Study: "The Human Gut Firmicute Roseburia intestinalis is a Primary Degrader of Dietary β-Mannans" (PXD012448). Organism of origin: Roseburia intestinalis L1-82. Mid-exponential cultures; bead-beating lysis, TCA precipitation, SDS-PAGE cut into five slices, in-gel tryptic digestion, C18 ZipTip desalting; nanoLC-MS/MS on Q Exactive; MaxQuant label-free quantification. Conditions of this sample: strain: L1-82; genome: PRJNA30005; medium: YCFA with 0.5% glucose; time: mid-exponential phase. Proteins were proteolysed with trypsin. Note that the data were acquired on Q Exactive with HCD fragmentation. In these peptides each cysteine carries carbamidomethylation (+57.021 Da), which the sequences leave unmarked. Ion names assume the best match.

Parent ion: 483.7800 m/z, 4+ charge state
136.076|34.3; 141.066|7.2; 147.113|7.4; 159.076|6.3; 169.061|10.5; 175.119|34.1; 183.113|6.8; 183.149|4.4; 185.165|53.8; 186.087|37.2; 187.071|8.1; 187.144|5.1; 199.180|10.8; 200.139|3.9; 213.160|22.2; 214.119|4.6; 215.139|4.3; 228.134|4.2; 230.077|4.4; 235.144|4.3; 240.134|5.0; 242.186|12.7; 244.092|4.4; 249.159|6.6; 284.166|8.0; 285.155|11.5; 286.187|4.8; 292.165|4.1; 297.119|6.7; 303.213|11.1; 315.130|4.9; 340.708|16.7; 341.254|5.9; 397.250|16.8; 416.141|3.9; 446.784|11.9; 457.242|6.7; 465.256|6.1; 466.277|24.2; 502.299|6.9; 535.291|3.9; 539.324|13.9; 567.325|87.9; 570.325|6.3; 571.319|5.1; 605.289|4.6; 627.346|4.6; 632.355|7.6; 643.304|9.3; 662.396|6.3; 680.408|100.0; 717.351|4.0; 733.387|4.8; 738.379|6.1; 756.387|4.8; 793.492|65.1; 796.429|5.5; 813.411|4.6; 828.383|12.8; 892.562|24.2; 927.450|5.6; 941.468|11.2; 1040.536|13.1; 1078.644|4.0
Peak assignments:
  175.119 y1
  303.213 y2
  466.277 y3
  567.325 y4
  284.166 y4++
  680.408 y5
  340.708 y5++
  793.492 y6
  397.250 y6++
  892.562 y7
  446.784 y7++
  539.324 y9++
  632.355 y11++
  796.429 y14++
  213.160 b2
  341.254 b3
  1040.536 b10
  286.187 y2-NH3
  662.396 y5-H2O
  502.299 y8-NH3++
  738.379 y13-NH3++
  185.165 a2
  159.076 int(GE-CO)
  169.061 int(GE-H2O)
  186.087 int(GQ)
  187.071 int(GE)
  187.144 int(LT-CO)
  200.139 int(QV-CO)
  214.119 int(VN)
  215.139 int(LT)
  228.134 int(QV)
  230.077 int(ND)
  242.186 int(LK)
  244.092 int(GEG)
  285.155 int(GQV)
  292.165 int(YK)
  297.119 int(EGQ-H2O)
  315.130 int(EGQ)
  416.141 int(NDGE)
  457.242 int(KVND)
  136.076 immonium Y
Interpretation: VLKVNDGEGQVLLTYKR
Est. probability: 0.99
Chemical formula: C86H146N24O26
Calculated monoisotopic mass: 1931.0840 Da
Mass error: +3.6 ppm
Backbone bonds with an ion: 11 of 16
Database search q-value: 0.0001
Source protein: 30S ribosomal protein S1 (rps1, C7GDH9)
Taxon: Roseburia intestinalis
Residues the ladder does not order: V1-L2, V4-D6, G7-E8, G9-Q10